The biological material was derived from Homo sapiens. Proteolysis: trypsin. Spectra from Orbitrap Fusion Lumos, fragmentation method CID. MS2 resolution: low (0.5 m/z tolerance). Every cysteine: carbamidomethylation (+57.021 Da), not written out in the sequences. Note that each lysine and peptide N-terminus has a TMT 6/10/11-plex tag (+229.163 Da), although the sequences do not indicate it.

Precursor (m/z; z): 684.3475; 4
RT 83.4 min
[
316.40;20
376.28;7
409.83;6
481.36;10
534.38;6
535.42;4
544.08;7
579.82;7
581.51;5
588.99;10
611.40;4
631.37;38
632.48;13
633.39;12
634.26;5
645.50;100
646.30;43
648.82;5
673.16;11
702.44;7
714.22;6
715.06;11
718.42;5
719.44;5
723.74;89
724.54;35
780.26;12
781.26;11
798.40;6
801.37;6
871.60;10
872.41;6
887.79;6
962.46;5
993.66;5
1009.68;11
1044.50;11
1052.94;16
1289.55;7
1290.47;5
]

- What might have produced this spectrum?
  - ENCPACSQLPQNIQFSPSAK (almost certain, 99%)

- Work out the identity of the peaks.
  y4 2+ (316.40); y1 (376.28); b6 2+ (481.36); y3 (534.38); b8 2+ (588.99); y4 (631.37); y4 13C (632.48); b9 2+ (645.50); y5 (718.42); y11 2+ (723.74); y12 2+ (780.26); b5 (801.37); b13 2+ (871.60); y14 2+ (887.79); y7 (993.66); b16 2+ (1052.94); b9 (1289.55); b9 13C (1290.47)

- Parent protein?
  NEDD8-activating enzyme E1 catalytic subunit (UBA3, Q8TBC4), residues 362 to 381.